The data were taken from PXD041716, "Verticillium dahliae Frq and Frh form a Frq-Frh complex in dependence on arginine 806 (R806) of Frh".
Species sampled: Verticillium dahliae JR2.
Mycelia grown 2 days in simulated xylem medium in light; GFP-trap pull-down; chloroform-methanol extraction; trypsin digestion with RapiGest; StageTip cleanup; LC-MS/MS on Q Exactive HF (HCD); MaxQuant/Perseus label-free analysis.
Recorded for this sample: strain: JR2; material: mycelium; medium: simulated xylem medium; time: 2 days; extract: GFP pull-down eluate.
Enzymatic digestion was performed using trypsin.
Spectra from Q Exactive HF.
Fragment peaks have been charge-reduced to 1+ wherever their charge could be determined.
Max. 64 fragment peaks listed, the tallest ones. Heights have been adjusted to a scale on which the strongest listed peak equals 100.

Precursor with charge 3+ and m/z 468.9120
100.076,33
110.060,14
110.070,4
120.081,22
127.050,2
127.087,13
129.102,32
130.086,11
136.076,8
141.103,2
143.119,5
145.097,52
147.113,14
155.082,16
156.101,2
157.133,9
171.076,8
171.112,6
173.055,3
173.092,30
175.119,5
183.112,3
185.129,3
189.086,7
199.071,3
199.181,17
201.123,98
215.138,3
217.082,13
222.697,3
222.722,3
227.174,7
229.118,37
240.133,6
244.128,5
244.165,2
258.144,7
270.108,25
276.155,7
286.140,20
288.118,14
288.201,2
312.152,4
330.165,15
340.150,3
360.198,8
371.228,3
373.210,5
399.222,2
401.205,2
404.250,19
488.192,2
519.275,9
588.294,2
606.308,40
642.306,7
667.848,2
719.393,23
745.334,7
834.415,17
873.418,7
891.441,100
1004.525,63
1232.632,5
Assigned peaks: 147.113: y_1+ +K, 276.155: y_2+ +E, 404.250: y_3+ +K, 519.275: y_4+ +D, 606.308: y_5+ +S, 719.393: y_6+ +L, 360.198: y_6++, 834.415: y_7+ +D, 891.441: y_8+ +G, 1004.525: y_9+ +L, 1232.632: y_11+ +DI, 173.092: b_2+ +AT, 288.118: b_3+ +D, 401.205: b_4+ +I, 129.102: y_1-H2O+, 130.086: y_1-NH3+, 258.144: y_2-H2O+, 588.294: y_5-H2O+, 155.082: b_2-H2O+, 270.108: b_3-H2O+, 145.097: a_2+, 373.210: a_4+, 143.119: internal LG-CO, 171.112: internal LG, 173.055: internal GD, 183.112: internal LS-H2O, 189.086: internal TD-CO, 199.071: internal TD-H2O, 199.181: internal IL-CO, 201.123: internal LS, 217.082: internal TD, 227.174: internal IL, 229.118: internal DI, 244.128: internal DK, 286.140: internal LGD, 330.165: internal TDI, 399.222: internal DILG
Hits: {"ATDILGDLSDKEK": 0.99}
Mods: none | Precursor mass error: -0.2 ppm | Bonds covered: 11 of 12 | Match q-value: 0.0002 | Residues whose order the peaks leave open: A1-T2